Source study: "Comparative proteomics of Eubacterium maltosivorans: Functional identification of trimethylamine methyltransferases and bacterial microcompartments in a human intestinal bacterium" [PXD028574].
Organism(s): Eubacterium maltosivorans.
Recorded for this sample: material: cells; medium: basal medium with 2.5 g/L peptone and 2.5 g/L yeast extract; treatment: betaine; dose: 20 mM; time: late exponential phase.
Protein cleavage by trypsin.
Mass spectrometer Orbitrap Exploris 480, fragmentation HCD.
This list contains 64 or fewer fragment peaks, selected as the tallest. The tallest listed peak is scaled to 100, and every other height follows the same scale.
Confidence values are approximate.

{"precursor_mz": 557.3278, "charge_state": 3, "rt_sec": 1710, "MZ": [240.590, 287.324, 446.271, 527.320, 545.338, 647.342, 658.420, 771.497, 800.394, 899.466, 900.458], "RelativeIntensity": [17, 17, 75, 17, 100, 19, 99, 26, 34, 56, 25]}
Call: M[Oxidation]AGLKPDAVIIVATVR (probable)
Modifications: oxidation on M1 | Backbone bonds with an ion: 5 of 15 | Source protein: Formate--tetrahydrofolate ligase (fhs, A0A4P9C900) | Protein positions: 319-334 | Organism: Eubacterium maltosivorans | Neutral mass: 1668.962 Da | Order taken from the database: M1-A8, A13-R16
Ions assigned: y4 (446.271); y5 (545.338); y6 (658.420); y7 (771.497); b8 (800.394); b9 (899.466)